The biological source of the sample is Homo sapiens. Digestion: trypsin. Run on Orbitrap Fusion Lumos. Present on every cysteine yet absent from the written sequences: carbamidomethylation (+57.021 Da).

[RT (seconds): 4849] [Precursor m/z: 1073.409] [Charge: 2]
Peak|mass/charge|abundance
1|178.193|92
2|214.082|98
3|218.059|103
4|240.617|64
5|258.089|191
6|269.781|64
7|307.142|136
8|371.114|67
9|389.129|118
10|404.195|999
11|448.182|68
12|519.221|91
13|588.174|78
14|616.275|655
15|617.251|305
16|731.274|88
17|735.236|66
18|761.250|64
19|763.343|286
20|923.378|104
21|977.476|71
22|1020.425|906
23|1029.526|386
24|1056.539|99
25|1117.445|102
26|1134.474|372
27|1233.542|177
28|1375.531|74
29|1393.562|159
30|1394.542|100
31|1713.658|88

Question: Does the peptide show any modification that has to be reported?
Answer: No, none.

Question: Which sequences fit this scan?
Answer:
- GCSEGDFCVNPCFPDPCK | 99%

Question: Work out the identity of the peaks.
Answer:
y3	404.195
y8	1020.425
y5	616.275
y9	1134.474
y6	763.343
internal-PC	258.089
y10	1233.542
y11	1393.562
y2	307.142
internal-SEGD	389.129
y7	923.378
b2	218.059
y9-NH3	1117.445
y4	519.221
b6-H2O	588.174
b7-H2O	735.236

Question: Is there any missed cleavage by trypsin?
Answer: Missed cleavages: none.

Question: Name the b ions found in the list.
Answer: b2.